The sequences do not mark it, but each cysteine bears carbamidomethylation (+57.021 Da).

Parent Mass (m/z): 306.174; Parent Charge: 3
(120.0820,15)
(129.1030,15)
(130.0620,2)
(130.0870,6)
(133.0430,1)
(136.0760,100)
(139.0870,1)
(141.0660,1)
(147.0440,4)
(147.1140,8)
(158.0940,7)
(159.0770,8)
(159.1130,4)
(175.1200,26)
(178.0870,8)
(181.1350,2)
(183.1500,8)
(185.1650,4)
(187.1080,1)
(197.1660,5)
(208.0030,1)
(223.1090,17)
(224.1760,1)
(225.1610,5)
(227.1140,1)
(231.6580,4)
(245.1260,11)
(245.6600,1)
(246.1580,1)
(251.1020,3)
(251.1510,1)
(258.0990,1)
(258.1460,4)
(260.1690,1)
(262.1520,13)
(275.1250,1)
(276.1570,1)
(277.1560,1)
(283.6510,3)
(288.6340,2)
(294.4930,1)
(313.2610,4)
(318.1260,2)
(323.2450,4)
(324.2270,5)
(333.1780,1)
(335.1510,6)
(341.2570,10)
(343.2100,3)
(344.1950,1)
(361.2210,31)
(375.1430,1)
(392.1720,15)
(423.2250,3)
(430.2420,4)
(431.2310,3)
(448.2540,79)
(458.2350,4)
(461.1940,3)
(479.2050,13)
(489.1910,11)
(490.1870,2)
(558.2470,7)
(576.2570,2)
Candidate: KIVPSGCR (secure, 99%)
Calculated monoisotopic mass: 915.4960 Da; Share of listed intensity explained: 22%; Cleavages seen: 5 of 7; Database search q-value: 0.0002; Order not shown by the fragments: K1-V3
Ion assignments:
mz,ion
175.1200,y_1
335.1510,y_2
392.1720,y_3
479.2050,y_4
576.2570,y_5
288.6340,y_5++
341.2570,b_3
158.0940,y_1-NH3
318.1260,y_2-NH3
375.1430,y_3-NH3
461.1940,y_4-H2O
558.2470,y_5-H2O
224.1760,b_2-H2O
225.1610,b_2-NH3
323.2450,b_3-H2O
324.2270,b_3-NH3
313.2610,a_3
133.0430,imm. C(cam)

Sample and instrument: The material is from Arabidopsis thaliana. The sample: strain: Col-0; genotype: wild type; material: seedlings (cotyledons); treatment: lincomycin; time: 6 days after sowing; extract: soluble protein fraction. Proteolysis: trypsin. Recorded on Q Exactive.